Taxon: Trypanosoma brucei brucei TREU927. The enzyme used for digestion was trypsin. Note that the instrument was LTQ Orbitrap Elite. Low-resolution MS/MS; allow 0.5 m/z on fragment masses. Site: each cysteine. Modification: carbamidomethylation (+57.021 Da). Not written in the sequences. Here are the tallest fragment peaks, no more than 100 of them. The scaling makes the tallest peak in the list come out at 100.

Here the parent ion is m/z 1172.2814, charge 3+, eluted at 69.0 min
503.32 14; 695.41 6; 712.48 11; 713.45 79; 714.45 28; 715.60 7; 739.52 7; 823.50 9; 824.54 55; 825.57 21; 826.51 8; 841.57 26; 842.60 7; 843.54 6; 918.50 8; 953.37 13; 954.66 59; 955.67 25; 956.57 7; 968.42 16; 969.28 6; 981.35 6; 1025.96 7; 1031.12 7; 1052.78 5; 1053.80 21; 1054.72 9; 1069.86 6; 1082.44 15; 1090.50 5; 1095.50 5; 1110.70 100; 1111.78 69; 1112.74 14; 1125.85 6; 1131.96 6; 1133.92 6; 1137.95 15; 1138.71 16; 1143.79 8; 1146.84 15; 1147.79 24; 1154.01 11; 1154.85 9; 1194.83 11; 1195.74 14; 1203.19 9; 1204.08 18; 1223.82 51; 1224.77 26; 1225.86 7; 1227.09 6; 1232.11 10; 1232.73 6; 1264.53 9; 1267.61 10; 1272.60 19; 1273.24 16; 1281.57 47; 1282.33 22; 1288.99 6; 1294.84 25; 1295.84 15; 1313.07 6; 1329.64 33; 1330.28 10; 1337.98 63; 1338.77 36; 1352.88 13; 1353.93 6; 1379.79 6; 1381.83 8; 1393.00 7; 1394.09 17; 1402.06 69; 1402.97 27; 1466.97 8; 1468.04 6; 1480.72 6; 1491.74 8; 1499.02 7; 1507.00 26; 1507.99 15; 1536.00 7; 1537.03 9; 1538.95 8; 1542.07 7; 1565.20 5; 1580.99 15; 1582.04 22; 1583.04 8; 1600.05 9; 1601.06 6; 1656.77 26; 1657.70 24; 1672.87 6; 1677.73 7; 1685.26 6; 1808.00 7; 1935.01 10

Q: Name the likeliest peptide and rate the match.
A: LEEAIRPTTALVSCMYVNNEIGVIQPIGEIGK
Estimated confidence: high
Alternatives: none found

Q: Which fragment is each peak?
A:
* 503.32 = y5
* 712.48 = b6
* 713.45 = y7
* 714.45 = y7 isotope
* 823.50 = y8-H2O
* 824.54 = y8-NH3
* 825.57 = y8-NH3 isotope
* 841.57 = y8
* 842.60 = y8 isotope
* 918.50 = b16++
* 954.66 = y9
* 955.67 = y9 isotope
* 968.42 = b17++
* 1053.80 = y10
* 1082.44 = b19++
* 1110.70 = y11
* 1111.78 = y11 isotope
* 1146.84 = b20++
* 1195.74 = b11
* 1203.19 = b21++
* 1223.82 = y12
* 1224.77 = y12 isotope
* 1281.57 = b23++
* 1294.84 = b12
* 1295.84 = b12 isotope
* 1337.98 = b24++
* 1352.88 = y13
* 1381.83 = b13
* 1402.06 = b25++ or y26++
* 1466.97 = y14
* 1468.04 = y14 isotope
* 1507.00 = b27++
* 1537.03 = y28++
* 1580.99 = y15
* 1600.05 = b29++
* 1656.77 = b30++
* 1672.87 = b15
* 1935.01 = b17

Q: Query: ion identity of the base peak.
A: m/z 1110.70 = y11; the last 11 residues (GVIQPIGEIGK), charge 1+.

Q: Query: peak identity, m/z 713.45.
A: m/z 713.45 is identified as y7, representing the last 7 residues (PIGEIGK), charge 1+.

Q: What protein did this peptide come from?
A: cysteine desulfurase (Tb11.55.0013, Q386Y7), residues 171 to 202.